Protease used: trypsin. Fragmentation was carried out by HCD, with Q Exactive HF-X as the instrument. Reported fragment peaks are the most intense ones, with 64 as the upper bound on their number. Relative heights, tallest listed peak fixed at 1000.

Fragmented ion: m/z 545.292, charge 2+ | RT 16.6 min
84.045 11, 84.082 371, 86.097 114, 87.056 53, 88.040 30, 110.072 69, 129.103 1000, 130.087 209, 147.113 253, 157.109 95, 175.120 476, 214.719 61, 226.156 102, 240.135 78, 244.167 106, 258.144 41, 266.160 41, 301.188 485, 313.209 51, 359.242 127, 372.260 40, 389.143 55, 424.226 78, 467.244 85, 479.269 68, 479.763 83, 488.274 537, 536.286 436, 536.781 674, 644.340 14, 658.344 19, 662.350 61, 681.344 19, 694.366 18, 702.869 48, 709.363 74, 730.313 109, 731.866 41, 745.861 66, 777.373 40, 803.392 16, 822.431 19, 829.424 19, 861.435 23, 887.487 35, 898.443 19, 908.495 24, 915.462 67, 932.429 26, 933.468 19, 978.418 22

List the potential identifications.
RRDTSGLER (confidence 95%)

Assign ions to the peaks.
175.120 = y1 +R, 662.350 = y6, 777.373 = y7 +D, 933.468 = y8 +R, 467.244 = y8++, 313.209 = b2 +RR, 915.462 = b8, 157.109 = y1-H2O, 644.340 = y6-H2O, 898.443 = b8-NH3, 536.286 = precursor-H2O++, 536.781 = precursor-NH3++, 240.135 = internal SGL-H2O, 258.144 = internal SGL, 84.045 = immonium E-H2O, 86.097 = immonium L/I, 88.040 = immonium D